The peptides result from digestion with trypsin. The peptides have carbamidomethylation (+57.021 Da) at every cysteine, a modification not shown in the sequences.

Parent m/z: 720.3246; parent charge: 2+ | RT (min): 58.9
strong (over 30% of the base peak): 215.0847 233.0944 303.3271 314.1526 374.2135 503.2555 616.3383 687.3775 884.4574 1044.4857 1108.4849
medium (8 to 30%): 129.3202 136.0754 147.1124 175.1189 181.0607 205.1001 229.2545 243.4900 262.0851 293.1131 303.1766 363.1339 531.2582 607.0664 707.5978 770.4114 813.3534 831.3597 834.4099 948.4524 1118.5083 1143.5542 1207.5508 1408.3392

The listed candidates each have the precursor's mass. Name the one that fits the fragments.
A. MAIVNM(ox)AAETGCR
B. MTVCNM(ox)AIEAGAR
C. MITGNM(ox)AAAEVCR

B, that is, MTVCNM(ox)AIEAGAR.

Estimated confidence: confident
Fragment matches: 175.1189 is y1 | 303.1766 is y3 | 374.2135 is y4 | 503.2555 is y5 | 616.3383 is y6 | 687.3775 is y7 | 834.4099 is y8 | 948.4524 is y9 | 1108.4849 is y10 | 1207.5508 is y11 | 233.0944 is b2 | 770.4114 is y8-CH4SO | 884.4574 is y9-CH4SO | 1044.4857 is y10-CH4SO | 1143.5542 is y11-CH4SO | 215.0847 is b2-H2O | 314.1526 is b3-H2O | 205.1001 is a2 | 262.0851 is int(NM(ox))